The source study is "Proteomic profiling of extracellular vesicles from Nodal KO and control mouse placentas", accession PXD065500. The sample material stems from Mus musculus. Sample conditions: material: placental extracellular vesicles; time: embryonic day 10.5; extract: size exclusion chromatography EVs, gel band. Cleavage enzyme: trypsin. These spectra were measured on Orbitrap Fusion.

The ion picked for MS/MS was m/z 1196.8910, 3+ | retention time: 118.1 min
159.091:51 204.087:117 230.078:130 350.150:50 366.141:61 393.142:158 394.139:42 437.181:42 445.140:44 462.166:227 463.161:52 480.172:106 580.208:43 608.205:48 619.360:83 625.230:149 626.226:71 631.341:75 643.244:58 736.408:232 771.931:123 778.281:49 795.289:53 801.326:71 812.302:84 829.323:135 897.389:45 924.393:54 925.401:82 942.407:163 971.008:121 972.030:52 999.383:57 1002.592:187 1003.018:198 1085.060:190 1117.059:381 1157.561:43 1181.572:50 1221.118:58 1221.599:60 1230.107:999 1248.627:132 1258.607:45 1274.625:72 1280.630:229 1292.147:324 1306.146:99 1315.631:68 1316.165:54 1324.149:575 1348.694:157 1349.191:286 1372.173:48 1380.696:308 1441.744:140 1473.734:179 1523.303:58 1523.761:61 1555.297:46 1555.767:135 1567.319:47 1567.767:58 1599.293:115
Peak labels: 159.09 -> immonium W | 230.08 -> b2 | 350.15 -> int. YW | 393.14 -> b3 | 394.14 -> b3 13C | 437.18 -> int. SYW | 462.17 -> b4-18 | 463.16 -> b4-18 13C | 480.17 -> b4 | 619.36 -> y5 | 625.23 -> b5-18 | 626.23 -> b5-17 | 631.34 -> y11^2 | 643.24 -> b5 | 736.41 -> y13^2 | 771.93 -> y14^2 | 801.33 -> a6 | 812.30 -> b6-17 | 829.32 -> b6 | 924.39 -> b7-18 | 942.41 -> b7 | 971.01 -> y18-64^2 | 1002.59 -> y8 | 1003.02 -> y18^2 | 1085.06 -> y20-64^2 | 1117.06 -> y20^2 | 1181.57 -> y21^2 | 1221.12 -> y22-18^2 | 1221.60 -> y22-17^2 | 1230.11 -> y22^2 | 1248.63 -> y23-64^2 | 1280.63 -> y23^2 | 1292.15 -> y24-64^2 | 1315.63 -> y24-17^2 | 1324.15 -> y24^2 | 1348.69 -> y25-64^2 | 1349.19 -> y25-64^2 13C | 1372.17 -> y25-17^2 | 1380.70 -> y25^2 | 1441.74 -> y26-64^2 | 1473.73 -> y26^2
Sequence: NDYSYWLSTPEPMPM(ox)SMAPISGDNIRPFISR
Confidence in the match: weak, 55%
Other candidates: NDYSYWLSTPEPMPMSM(ox)APISGDNIRPFISR (weak, 40%)
Species: Mus musculus